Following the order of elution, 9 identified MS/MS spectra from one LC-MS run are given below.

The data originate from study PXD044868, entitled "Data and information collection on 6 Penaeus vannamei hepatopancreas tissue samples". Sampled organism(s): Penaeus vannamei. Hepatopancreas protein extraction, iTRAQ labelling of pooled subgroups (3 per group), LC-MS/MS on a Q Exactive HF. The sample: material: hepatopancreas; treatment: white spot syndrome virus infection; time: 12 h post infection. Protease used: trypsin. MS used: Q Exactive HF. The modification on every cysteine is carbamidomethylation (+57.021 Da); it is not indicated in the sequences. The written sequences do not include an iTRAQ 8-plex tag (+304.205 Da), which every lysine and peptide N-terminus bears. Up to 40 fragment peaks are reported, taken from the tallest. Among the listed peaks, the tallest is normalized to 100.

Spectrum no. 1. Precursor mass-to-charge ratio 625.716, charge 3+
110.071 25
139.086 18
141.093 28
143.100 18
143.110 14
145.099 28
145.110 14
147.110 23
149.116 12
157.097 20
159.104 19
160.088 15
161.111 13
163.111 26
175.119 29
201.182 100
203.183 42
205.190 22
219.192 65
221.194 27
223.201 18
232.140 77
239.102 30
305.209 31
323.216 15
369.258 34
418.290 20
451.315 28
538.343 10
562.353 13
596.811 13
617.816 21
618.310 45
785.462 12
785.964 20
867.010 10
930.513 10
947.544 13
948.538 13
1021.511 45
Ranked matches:
1. KQTVEETK, probability 90%
PTMs: only the fixed ones | Taxon: Penaeus vannamei
Explained peaks:
110.071 25 n/a
139.086 18 n/a
141.093 28 n/a
143.100 18 n/a
143.110 14 n/a
145.099 28 n/a
145.110 14 n/a
147.110 23 n/a
149.116 12 n/a
157.097 20 n/a
159.104 19 n/a
160.088 15 n/a
161.111 13 n/a
163.111 26 n/a
175.119 29 n/a
201.182 100 n/a
203.183 42 n/a
205.190 22 n/a
219.192 65 n/a
221.194 27 n/a
223.201 18 n/a
232.140 77 n/a
239.102 30 n/a
305.209 31 n/a
323.216 15 n/a
369.258 34 b1++
418.290 20 n/a
451.315 28 y1
538.343 10 n/a
562.353 13 n/a
596.811 13 n/a
617.816 21 n/a
618.310 45 n/a
785.462 12 n/a
785.964 20 n/a
867.010 10 n/a
930.513 10 n/a
947.544 13 n/a
948.538 13 n/a
1021.511 45 n/a

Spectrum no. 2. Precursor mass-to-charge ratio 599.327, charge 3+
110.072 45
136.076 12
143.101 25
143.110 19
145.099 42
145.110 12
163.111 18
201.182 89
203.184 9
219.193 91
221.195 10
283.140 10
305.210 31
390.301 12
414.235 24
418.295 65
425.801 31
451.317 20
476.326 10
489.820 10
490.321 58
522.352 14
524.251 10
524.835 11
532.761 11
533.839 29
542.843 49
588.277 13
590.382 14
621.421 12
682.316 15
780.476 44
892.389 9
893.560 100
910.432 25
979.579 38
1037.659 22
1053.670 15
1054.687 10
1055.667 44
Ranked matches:
1. MMDVEHQVAK, probability 90%
PTMs: only the fixed ones | Taxon: Penaeus vannamei
Explained peaks:
110.072 45 imm(H)
136.076 12 n/a
143.101 25 n/a
143.110 19 n/a
145.099 42 n/a
145.110 12 n/a
163.111 18 n/a
201.182 89 n/a
203.184 9 n/a
219.193 91 n/a
221.195 10 n/a
283.140 10 n/a
305.210 31 tag ion
390.301 12 n/a
414.235 24 n/a
418.295 65 n/a
425.801 31 n/a
451.317 20 y1
476.326 10 n/a
489.820 10 n/a
490.321 58 n/a
522.352 14 y2
524.251 10 b6++
524.835 11 n/a
532.761 11 n/a
533.839 29 n/a
542.843 49 n/a
588.277 13 b7++
590.382 14 n/a
621.421 12 y3
682.316 15 b3
780.476 44 n/a
892.389 9 n/a
893.560 100 n/a
910.432 25 b5
979.579 38 n/a
1037.659 22 n/a
1053.670 15 n/a
1054.687 10 n/a
1055.667 44 n/a

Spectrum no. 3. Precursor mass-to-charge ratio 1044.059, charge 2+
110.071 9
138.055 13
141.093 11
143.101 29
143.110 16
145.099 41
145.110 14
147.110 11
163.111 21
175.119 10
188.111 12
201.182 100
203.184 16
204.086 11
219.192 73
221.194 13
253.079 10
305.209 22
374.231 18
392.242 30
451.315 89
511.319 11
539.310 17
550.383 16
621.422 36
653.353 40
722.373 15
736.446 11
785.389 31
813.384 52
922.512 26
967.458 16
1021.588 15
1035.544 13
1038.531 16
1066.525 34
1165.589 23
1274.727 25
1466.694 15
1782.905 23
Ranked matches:
1. SFNCPGVVGEDAVK, probability 99%
PTMs: only the fixed ones | Taxon: Penaeus vannamei
Explained peaks:
110.071 9 n/a
138.055 13 n/a
141.093 11 n/a
143.101 29 n/a
143.110 16 n/a
145.099 41 n/a
145.110 14 n/a
147.110 11 n/a
163.111 21 n/a
175.119 10 n/a
188.111 12 n/a
201.182 100 n/a
203.184 16 n/a
204.086 11 n/a
219.192 73 n/a
221.194 13 n/a
253.079 10 n/a
305.209 22 tag ion
374.231 18 n/a
392.242 30 b1
451.315 89 y1
511.319 11 a2
539.310 17 b2
550.383 16 y2
621.422 36 y3
653.353 40 b3
722.373 15 n/a
736.446 11 y4
785.389 31 a4
813.384 52 b4
922.512 26 y6
967.458 16 b6
1021.588 15 y7
1035.544 13 prec-NH3++
1038.531 16 a7
1066.525 34 b7
1165.589 23 b8
1274.727 25 y10
1466.694 15 b11
1782.905 23 n/a

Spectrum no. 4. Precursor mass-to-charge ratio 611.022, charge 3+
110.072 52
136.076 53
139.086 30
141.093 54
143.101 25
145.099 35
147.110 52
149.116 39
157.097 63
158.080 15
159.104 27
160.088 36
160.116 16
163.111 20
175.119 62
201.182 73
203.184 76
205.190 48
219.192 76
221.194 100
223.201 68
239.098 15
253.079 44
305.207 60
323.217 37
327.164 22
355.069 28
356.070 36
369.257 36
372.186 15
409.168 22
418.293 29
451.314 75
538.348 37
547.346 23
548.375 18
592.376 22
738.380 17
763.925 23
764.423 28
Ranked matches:
1. KLQDVTSFER, probability 90%
PTMs: only the fixed ones | Taxon: Penaeus vannamei
Explained peaks:
110.072 52 n/a
136.076 53 n/a
139.086 30 n/a
141.093 54 n/a
143.101 25 n/a
145.099 35 n/a
147.110 52 n/a
149.116 39 n/a
157.097 63 n/a
158.080 15 n/a
159.104 27 n/a
160.088 36 n/a
160.116 16 n/a
163.111 20 n/a
175.119 62 y1
201.182 73 n/a
203.184 76 n/a
205.190 48 n/a
219.192 76 n/a
221.194 100 n/a
223.201 68 n/a
239.098 15 n/a
253.079 44 n/a
305.207 60 n/a
323.217 37 n/a
327.164 22 n/a
355.069 28 n/a
356.070 36 n/a
369.257 36 b1++
372.186 15 n/a
409.168 22 n/a
418.293 29 n/a
451.314 75 n/a
538.348 37 b4-H2O++
547.346 23 b4++
548.375 18 n/a
592.376 22 n/a
738.380 17 y6
763.925 23 n/a
764.423 28 n/a

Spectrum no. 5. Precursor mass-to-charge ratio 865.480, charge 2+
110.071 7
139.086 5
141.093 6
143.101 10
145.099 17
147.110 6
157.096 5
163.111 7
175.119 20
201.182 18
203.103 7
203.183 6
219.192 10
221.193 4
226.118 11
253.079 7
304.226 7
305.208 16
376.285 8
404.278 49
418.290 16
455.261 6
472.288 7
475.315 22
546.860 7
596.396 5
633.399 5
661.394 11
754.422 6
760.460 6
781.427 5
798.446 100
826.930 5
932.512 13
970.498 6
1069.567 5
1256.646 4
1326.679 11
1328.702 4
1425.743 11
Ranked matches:
1. VAWVGDPQTPSLR, probability 99%
PTMs: only the fixed ones | Taxon: Penaeus vannamei
Explained peaks:
110.071 7 n/a
139.086 5 n/a
141.093 6 n/a
143.101 10 n/a
145.099 17 n/a
147.110 6 n/a
157.096 5 internal VG
163.111 7 n/a
175.119 20 y1
201.182 18 n/a
203.103 7 n/a
203.183 6 n/a
219.192 10 n/a
221.193 4 n/a
226.118 11 internal PQ
253.079 7 n/a
304.226 7 n/a
305.208 16 n/a
376.285 8 a1
404.278 49 b1
418.290 16 n/a
455.261 6 y4-NH3
472.288 7 y4
475.315 22 b2
546.860 7 n/a
596.396 5 n/a
633.399 5 a3
661.394 11 b3
754.422 6 n/a
760.460 6 b4
781.427 5 y7-NH3
798.446 100 y7
826.930 5 n/a
932.512 13 b6
970.498 6 y9
1069.567 5 y10
1256.646 4 n/a
1326.679 11 y12
1328.702 4 n/a
1425.743 11 b11-NH3

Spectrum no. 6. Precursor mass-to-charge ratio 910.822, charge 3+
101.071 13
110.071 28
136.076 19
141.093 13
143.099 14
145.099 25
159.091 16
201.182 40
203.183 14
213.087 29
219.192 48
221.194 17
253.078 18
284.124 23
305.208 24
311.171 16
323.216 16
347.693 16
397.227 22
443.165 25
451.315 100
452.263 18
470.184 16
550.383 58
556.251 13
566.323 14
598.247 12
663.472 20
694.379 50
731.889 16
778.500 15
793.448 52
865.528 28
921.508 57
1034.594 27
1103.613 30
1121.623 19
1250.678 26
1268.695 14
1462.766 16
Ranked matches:
1. FNQVQISFPDAGEQSDIVK, probability 99%
PTMs: only the fixed ones
Explained peaks:
101.071 13 imm(Q)
110.071 28 n/a
136.076 19 n/a
141.093 13 n/a
143.099 14 n/a
145.099 25 n/a
159.091 16 n/a
201.182 40 n/a
203.183 14 n/a
213.087 29 internal PD
219.192 48 n/a
221.194 17 n/a
253.078 18 n/a
284.124 23 internal PDA
305.208 24 n/a
311.171 16 n/a
323.216 16 n/a
347.693 16 n/a
397.227 22 n/a
443.165 25 n/a
451.315 100 y1
452.263 18 n/a
470.184 16 internal PDAGE
550.383 58 y2
556.251 13 n/a
566.323 14 b2
598.247 12 internal PDAGEQ
663.472 20 y3
694.379 50 b3
731.889 16 y11++
778.500 15 y4
793.448 52 b4
865.528 28 y5
921.508 57 b5
1034.594 27 b6
1103.613 30 b7-H2O
1121.623 19 b7
1250.678 26 y9
1268.695 14 b8
1462.766 16 y11

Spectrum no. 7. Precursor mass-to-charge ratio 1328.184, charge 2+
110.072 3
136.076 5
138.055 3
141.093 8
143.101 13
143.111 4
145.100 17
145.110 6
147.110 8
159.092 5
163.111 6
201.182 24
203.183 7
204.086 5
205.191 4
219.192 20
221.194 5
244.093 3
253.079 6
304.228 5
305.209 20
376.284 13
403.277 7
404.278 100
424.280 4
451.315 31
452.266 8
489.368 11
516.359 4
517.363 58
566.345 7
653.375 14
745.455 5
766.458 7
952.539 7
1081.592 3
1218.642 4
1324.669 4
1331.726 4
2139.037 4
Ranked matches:
1. VLPMTNEEINEEWLSDK, probability 99%
PTMs: only the fixed ones | Taxon: Penaeus vannamei
Explained peaks:
110.072 3 n/a
136.076 5 n/a
138.055 3 n/a
141.093 8 n/a
143.101 13 n/a
143.111 4 n/a
145.100 17 n/a
145.110 6 n/a
147.110 8 n/a
159.092 5 imm(W)
163.111 6 n/a
201.182 24 n/a
203.183 7 n/a
204.086 5 n/a
205.191 4 n/a
219.192 20 n/a
221.194 5 n/a
244.093 3 internal NE
253.079 6 n/a
304.228 5 n/a
305.209 20 n/a
376.284 13 a1
403.277 7 n/a
404.278 100 b1
424.280 4 n/a
451.315 31 y1
452.266 8 n/a
489.368 11 a2
516.359 4 n/a
517.363 58 b2
566.345 7 y2
653.375 14 y3
745.455 5 b4
766.458 7 y4
952.539 7 y5
1081.592 3 y6
1218.642 4 b8
1324.669 4 y8
1331.726 4 b9
2139.037 4 y15

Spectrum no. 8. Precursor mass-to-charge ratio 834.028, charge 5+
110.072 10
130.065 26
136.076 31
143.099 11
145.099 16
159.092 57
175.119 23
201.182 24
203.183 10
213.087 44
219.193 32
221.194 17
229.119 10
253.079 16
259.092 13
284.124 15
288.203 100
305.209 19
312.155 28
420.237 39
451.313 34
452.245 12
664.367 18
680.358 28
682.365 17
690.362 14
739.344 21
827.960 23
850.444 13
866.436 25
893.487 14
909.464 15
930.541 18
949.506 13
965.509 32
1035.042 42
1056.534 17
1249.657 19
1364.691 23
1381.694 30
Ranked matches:
1. M[Oxidation]IDWVPDVYTSVEELPADMPQSLKDHIQER, probability 90%
PTMs: oxidation on M1 | Taxon: Penaeus vannamei
Explained peaks:
110.072 10 imm(H)
130.065 26 n/a
136.076 31 imm(Y)
143.099 11 n/a
145.099 16 n/a
159.092 57 imm(W)
175.119 23 y1
201.182 24 n/a
203.183 10 n/a
213.087 44 n/a
219.193 32 n/a
221.194 17 n/a
229.119 10 n/a
253.079 16 n/a
259.092 13 n/a
284.124 15 internal PAD
288.203 100 n/a
305.209 19 n/a
312.155 28 internal VPD
420.237 39 n/a
451.313 34 n/a
452.245 12 b1
664.367 18 n/a
680.358 28 b3
682.365 17 y5
690.362 14 y15+++
739.344 21 n/a
827.960 23 y11++
850.444 13 n/a
866.436 25 b4
893.487 14 y12++
909.464 15 n/a
930.541 18 n/a
949.506 13 n/a
965.509 32 b5
1035.042 42 y15++
1056.534 17 n/a
1249.657 19 n/a
1364.691 23 n/a
1381.694 30 n/a
Further peaks fit a co-eluting peptide: DFGDAVFPLDLR, 2+, precursor 834.95. Ions: 288.20 is y2, 909.46 is b6, 930.54 is y8, 1056.53 is b7, 1249.66 is y11, 1381.69 is b10

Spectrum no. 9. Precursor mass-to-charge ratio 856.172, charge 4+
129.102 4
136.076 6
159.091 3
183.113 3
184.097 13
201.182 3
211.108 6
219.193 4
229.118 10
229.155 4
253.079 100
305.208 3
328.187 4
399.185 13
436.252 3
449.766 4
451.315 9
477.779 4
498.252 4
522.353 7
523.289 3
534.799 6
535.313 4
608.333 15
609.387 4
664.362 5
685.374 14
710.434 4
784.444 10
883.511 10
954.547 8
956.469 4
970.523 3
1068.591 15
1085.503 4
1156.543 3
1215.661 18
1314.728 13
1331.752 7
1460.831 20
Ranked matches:
1. MVEYEEAQTYAEENSLLFMETSAK, probability 90%
PTMs: only the fixed ones
Explained peaks:
129.102 4 n/a
136.076 6 imm(Y)
159.091 3 n/a
183.113 3 n/a
184.097 13 n/a
201.182 3 n/a
211.108 6 n/a
219.193 4 n/a
229.118 10 n/a
229.155 4 n/a
253.079 100 n/a
305.208 3 n/a
328.187 4 n/a
399.185 13 n/a
436.252 3 b1
449.766 4 n/a
451.315 9 y1
477.779 4 n/a
498.252 4 n/a
522.353 7 y2
523.289 3 n/a
534.799 6 n/a
535.313 4 b2
608.333 15 n/a
609.387 4 y3
664.362 5 b3
685.374 14 n/a
710.434 4 y4
784.444 10 n/a
883.511 10 n/a
954.547 8 n/a
956.469 4 b5
970.523 3 y6
1068.591 15 n/a
1085.503 4 b6
1156.543 3 b7
1215.661 18 n/a
1314.728 13 n/a
1331.752 7 n/a
1460.831 20 n/a